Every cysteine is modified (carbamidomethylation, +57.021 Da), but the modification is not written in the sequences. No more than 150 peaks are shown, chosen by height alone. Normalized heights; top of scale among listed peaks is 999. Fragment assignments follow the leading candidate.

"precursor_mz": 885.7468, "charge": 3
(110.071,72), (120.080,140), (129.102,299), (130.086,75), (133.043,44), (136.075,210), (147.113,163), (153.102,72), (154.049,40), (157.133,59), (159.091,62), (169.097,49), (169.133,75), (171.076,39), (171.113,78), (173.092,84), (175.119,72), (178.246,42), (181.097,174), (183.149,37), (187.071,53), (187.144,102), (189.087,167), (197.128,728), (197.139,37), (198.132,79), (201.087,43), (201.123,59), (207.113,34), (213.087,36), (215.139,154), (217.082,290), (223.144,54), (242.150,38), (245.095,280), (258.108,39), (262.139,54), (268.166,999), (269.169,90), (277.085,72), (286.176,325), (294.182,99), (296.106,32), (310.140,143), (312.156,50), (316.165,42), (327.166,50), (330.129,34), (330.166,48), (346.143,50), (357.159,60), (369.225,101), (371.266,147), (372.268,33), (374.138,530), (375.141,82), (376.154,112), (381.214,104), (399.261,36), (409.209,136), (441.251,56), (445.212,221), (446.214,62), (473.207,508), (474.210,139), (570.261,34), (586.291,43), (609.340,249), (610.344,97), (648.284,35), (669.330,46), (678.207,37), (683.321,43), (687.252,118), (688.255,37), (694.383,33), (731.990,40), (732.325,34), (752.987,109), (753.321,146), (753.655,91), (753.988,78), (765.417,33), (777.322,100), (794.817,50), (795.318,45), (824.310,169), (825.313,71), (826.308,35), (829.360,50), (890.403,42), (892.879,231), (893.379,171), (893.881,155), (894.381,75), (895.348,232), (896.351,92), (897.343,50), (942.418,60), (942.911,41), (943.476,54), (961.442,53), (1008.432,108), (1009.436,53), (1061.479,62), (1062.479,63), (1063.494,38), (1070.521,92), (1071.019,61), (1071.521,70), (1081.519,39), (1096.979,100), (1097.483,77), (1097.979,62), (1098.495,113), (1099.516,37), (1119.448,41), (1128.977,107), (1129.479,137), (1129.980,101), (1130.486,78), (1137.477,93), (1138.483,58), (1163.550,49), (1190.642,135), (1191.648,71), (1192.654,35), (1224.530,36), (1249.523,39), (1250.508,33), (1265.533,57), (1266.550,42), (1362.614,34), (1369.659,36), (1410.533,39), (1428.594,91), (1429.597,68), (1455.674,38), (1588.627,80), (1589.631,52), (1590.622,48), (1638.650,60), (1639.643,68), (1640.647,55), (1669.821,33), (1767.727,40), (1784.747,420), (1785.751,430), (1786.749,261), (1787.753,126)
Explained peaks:
129.102 y(1)-H2O
217.082 b(2)
609.340 y(5)
189.087 a(2)
147.113 y(1)
120.080 imm(F)
294.182 y(2)
610.344 y(5) isotope
1070.521 y(19)++
130.086 y(1)-NH3
1071.521 y(19)++ 2nd isotope
1071.019 y(19)++ isotope
441.251 y(3)
312.156 b(3)-H2O
1163.550 y(21)++
330.166 b(3)
1081.519 y(9)
1455.674 y(12)
1669.821 y(14)
Top candidate: SELGEGEANVTLDMKEDEVPAFFK (good)
Intensity explained: 14% | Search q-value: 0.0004 | Neutral mass: 2654.219 Da | Order taken from the database: S1-E2, G4-E5, G6-V10, T11-L12, D13-K15, E16-V19, P20-A21

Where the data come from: The sample originates from Prevotella intermedia ATCC 25611 = DSM 20706. Conditions of this sample: strain: ATCC 25611; medium: brain-heart infusion and tryptic soy broth with hemin, vitamin K and cysteine; time: 24 h growth. Proteolysis was carried out with trypsin. MS instrument: Orbitrap Fusion Lumos.